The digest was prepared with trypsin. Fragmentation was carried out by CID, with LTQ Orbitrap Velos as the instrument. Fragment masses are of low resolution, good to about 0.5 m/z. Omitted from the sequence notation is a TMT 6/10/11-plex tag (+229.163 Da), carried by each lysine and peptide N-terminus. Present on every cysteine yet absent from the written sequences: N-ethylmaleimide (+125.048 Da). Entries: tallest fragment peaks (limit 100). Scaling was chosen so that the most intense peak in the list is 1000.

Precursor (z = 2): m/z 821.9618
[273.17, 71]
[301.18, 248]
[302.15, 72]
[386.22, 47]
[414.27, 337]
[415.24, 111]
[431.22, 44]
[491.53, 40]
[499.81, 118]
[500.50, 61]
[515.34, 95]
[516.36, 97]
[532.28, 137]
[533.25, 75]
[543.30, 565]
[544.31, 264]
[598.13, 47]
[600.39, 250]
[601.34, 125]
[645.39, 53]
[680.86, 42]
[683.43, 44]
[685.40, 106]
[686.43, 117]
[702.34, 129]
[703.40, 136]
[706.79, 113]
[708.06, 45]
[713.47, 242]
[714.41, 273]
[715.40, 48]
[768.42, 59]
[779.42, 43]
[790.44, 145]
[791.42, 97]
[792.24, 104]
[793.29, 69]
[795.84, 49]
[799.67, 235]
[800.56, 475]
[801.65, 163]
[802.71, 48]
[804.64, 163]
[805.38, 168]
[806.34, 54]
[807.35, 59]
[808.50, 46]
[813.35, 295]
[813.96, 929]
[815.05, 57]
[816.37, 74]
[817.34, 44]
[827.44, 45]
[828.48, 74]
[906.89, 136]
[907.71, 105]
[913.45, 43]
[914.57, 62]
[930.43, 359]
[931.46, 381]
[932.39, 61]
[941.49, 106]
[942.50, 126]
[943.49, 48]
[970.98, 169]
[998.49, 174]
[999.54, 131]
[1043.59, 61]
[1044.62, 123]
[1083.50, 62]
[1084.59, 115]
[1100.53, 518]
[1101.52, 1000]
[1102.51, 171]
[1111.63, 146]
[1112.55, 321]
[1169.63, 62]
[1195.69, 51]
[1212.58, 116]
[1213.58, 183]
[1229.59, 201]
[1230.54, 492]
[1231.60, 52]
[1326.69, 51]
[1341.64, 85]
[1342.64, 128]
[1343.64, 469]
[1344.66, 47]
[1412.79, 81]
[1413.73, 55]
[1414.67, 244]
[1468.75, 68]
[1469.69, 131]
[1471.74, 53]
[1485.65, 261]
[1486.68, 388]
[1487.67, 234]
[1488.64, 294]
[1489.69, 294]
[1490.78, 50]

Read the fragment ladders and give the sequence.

In neutral form, the 2+ precursor at m/z 821.9618 has a mass of 1641.909 Da.

y fragments, read from the C-terminus, starting with one water and one proton (19.018):
y? 431.22: +412.20 = unidentified residues
y? 532.28: +101.06 = T
y? 645.39: +113.11 = L/I
y? 702.34: +56.95 = G
y? 816.37: +114.03 = N
y? 930.43: +114.06 = N
y? 1043.59: +113.16 = L/I
y? 1100.53: +56.94 = G
y? 1229.59: +129.06 = E
y? 1342.64: +113.05 = L/I
Intact peptide (MH+) less the final y ion: 300.28 = A with the terminal +229.16

From a start of one proton (1.007), the b ions read from the N-terminal end:
b1 301.18: +300.17 = A with the terminal +229.16
b2 414.27: +113.09 = L/I
b3 543.30: +129.03 = E
b4 600.39: +57.09 = G
b5 713.47: +113.08 = L/I
b6 827.44: +113.97 = N
b7 941.49: +114.05 = N
b8 998.49: +57.00 = G
b9 1111.63: +113.14 = L/I
b? 1468.75: +357.12 = possibly K(+229.16), or C(+125.05) + E (order not shown)
From the last b ion up to MH+ less water: 156.16 = R

b 1468.75 plus y 431.22 differs from the neutral mass plus two protons by 256.05 = tentatively Q + Q

These singly charged ions give only part of the sequence: ALEGLNNGLT{256.05}R. Leu and Ile weigh the same, so both are written L.

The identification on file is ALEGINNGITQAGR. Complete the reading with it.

- QAG: calculated 256.117, observed 256.05
Peptide mass: 1641.900 Da (calculated).

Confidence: high
Peak labels:
m/z 273.17: a1
m/z 301.18: b1
m/z 386.22: a2
m/z 414.27: b2
m/z 415.24: b2 isotope
m/z 431.22: y4
m/z 515.34: a3
m/z 532.28: y5
m/z 543.30: b3
m/z 544.31: b3 isotope
m/z 600.39: b4
m/z 601.34: b4 isotope
m/z 645.39: y6
m/z 685.40: a5
m/z 702.34: y7
m/z 713.47: b5
m/z 816.37: y8
m/z 817.34: y8 isotope
m/z 827.44: b6
m/z 930.43: y9
m/z 941.49: b7
m/z 998.49: b8
m/z 999.54: b8 isotope
m/z 1043.59: y10
m/z 1083.50: y11-NH3
m/z 1100.53: y11
m/z 1111.63: b9
m/z 1195.69: b10-NH3
m/z 1212.58: b10 or y12-NH3
m/z 1229.59: y12
m/z 1342.64: y13
m/z 1468.75: b13